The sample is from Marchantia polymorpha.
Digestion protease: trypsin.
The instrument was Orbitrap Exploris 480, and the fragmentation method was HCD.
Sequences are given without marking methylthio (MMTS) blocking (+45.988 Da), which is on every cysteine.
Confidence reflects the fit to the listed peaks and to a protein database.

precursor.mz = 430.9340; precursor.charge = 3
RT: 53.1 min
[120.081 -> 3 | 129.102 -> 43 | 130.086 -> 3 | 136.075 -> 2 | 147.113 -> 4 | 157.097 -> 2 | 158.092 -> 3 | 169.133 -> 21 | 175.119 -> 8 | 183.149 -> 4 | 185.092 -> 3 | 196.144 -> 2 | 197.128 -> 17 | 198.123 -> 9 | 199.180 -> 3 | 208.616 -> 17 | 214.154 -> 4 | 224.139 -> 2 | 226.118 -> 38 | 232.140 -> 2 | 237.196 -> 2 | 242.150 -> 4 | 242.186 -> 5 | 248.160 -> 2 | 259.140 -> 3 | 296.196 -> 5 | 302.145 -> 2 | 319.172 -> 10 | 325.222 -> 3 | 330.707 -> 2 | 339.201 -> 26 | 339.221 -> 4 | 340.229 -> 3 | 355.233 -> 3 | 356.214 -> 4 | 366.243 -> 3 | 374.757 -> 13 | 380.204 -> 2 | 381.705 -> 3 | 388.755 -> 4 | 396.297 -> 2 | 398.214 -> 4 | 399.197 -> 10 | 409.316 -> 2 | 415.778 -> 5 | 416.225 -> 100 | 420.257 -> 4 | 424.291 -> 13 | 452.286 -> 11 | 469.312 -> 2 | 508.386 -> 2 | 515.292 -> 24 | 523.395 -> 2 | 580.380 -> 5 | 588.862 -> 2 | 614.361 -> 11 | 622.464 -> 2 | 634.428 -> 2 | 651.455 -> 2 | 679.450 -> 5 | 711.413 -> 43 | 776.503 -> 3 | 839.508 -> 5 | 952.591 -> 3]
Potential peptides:
#1 PQLLKPVVPSGR (confidence 99%)
Chemical formula: C59H103N17O15
Calculated monoisotopic mass: 1289.7820 Da
Cleavages seen: 10 of 11
Protein: non-specific serine/threonine protein kinase (AXG93_2587s1380, A0A176WSA1)
Protein positions: 933-944
Peak identities: 416.225 y4, 711.413 y7, 226.118 b2, 339.201 b3, 515.292 y5, 169.133 internal PV-CO, 208.616 y4²⁺, 197.128 internal PV, 424.291 a4, 614.361 y6, 452.286 b4, 399.197 y4-NH3, 319.172 y3, 198.123 a2, 175.119 y1, 580.380 b5, 242.186 internal LK, 839.508 y8, 296.196 internal PVV, 214.154 internal QL-CO, 398.214 y4-H2O, 356.214 y7²⁺, 242.150 internal QL, 420.257 y8²⁺, 388.755 b7²⁺, 339.221 b6²⁺, 355.233 internal QLL, 952.591 y9, 776.503 b7, 158.092 y1-NH3, 325.222 internal KPV, 185.092 internal PS, 302.145 y3-NH3, 588.862 y11-NH3²⁺, 157.097 internal PS-CO, 330.707 b6-NH3²⁺, 232.140 y2